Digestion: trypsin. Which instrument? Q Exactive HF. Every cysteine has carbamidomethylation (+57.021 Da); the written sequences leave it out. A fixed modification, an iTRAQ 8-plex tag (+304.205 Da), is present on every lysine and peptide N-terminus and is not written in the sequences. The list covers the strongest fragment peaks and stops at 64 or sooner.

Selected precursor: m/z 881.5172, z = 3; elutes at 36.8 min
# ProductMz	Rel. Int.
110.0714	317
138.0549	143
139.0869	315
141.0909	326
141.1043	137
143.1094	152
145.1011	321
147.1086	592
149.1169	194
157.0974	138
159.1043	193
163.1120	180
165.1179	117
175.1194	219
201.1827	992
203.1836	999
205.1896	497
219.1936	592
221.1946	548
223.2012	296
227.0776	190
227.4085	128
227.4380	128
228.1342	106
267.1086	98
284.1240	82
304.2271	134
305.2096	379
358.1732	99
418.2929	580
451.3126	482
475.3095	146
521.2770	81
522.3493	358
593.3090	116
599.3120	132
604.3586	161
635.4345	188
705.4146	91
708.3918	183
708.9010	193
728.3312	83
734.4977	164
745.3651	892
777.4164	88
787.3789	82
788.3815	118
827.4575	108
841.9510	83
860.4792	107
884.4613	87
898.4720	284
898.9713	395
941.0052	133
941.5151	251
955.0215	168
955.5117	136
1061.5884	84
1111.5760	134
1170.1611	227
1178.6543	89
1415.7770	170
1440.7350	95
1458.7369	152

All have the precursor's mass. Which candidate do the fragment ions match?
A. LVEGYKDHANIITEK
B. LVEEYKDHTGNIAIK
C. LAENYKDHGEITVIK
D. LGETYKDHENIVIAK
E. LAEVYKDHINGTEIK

D.

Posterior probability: 0.99
Marked peaks: 451.3126 y(1), 522.3493 y(2), 635.4345 y(3), 734.4977 y(4), 418.2929 b(1), 475.3095 b(2), 604.3586 b(3), 705.4146 b(4), 1415.7770 b(7), 708.3918 b(7) 2+, 898.4720 b(10) 2+, 955.0215 b(11) 2+, 110.0714 imm. H, 305.2096 intact tag, 898.9713 b(10) 2+ iso1